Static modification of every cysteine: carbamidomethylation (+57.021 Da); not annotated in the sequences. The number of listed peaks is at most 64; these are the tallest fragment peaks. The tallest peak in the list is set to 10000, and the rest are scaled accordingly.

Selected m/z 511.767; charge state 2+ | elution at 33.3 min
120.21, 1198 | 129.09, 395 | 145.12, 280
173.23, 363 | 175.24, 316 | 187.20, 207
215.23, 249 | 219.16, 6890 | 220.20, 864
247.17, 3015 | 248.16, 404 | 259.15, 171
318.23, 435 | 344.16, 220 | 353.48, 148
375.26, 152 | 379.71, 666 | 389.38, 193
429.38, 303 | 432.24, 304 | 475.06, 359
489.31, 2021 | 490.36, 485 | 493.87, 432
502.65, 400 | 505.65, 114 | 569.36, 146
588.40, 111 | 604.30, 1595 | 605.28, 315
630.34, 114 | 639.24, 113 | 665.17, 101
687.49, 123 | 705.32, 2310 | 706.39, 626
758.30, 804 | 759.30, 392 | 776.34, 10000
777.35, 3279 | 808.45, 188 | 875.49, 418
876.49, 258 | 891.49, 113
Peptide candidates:
1) FVATDGGVTR | 0.99
Mods: none; Molecular formula: C44H71N13O15; Calculated mass: 1021.5193 Da; Matched intensity: 83%; Backbone bonds with an ion: 8 of 9; Source protein: Voltage-dependent calcium channel subunit alpha-2/delta-1a isoform X1 (cacna2d1a, A0A8M3ARM5); Neutral mass: 1021.519 Da; Order not shown by the fragments: V8-T9
Fragment matches:
120.21, 1198 (?) | 129.09, 395 (?) | 145.12, 280 (?)
173.23, 363 (?) | 175.24, 316 (y1) | 187.20, 207 (?)
215.23, 249 (?) | 219.16, 6890 (a2) | 220.20, 864 (?)
247.17, 3015 (b2) | 248.16, 404 (?) | 259.15, 171 (?)
318.23, 435 (b3) | 344.16, 220 (y7-H2O 2+) | 353.48, 148 (?)
375.26, 152 (y3) | 379.71, 666 (y8-H2O 2+) | 389.38, 193 (?)
429.38, 303 (y9-H2O 2+) | 432.24, 304 (y4) | 475.06, 359 (?)
489.31, 2021 (y5) | 490.36, 485 (y5 iso1) | 493.87, 432 (?)
502.65, 400 (?) | 505.65, 114 (?) | 569.36, 146 (?)
588.40, 111 (?) | 604.30, 1595 (y6) | 605.28, 315 (y6 iso1)
630.34, 114 (b7-H2O) | 639.24, 113 (?) | 665.17, 101 (?)
687.49, 123 (?) | 705.32, 2310 (y7) | 706.39, 626 (y7 iso1)
758.30, 804 (y8-H2O) | 759.30, 392 (?) | 776.34, 10000 (y8)
777.35, 3279 (y8 iso1) | 808.45, 188 (?) | 875.49, 418 (y9)
876.49, 258 (y9 iso1) | 891.49, 113 (?)

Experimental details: The sample originates from Danio rerio. Recorded for this sample: material: extracellular vesicles. Enzyme used for proteolysis: trypsin. Fragmentation: HCD; instrument: LTQ Orbitrap. MS2 resolution: low (0.5 m/z tolerance).